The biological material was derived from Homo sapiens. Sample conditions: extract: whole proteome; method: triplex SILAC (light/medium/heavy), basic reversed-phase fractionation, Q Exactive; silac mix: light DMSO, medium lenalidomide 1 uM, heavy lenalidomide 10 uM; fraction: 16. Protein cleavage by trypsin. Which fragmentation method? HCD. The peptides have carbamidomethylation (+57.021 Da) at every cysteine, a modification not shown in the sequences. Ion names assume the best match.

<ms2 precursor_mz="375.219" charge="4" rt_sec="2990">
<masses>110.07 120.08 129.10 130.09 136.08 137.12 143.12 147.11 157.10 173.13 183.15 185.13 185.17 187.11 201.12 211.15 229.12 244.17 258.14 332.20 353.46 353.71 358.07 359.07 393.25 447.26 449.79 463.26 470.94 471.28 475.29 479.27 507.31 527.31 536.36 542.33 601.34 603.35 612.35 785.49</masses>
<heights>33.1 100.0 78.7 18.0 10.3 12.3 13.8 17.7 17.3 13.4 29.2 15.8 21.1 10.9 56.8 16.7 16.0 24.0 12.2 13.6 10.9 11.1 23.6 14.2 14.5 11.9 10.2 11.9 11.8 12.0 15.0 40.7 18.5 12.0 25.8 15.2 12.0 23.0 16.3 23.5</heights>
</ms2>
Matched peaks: 110.07 -> imm H, 120.08 -> imm F, 129.10 -> y1-H2O+, 130.09 -> y1-NH3+, 147.11 -> y1+, 157.10 -> a2+, 258.14 -> y2-NH3+, 353.46 -> y12++++, 353.71 -> y12++++ isotope, 463.26 -> y8++, 470.94 -> y12+++, 471.28 -> y12+++ isotope, 475.29 -> y4+, 527.31 -> y9++, 612.35 -> y5+
Interpretation: SPLFKDVVHSIQK - confident, 99%
Modified residues: none | Matched intensity: 44% | Measured neutral mass: 1496.847 Da | Order taken from the database: P2-F4, D6-V8, S10-Q12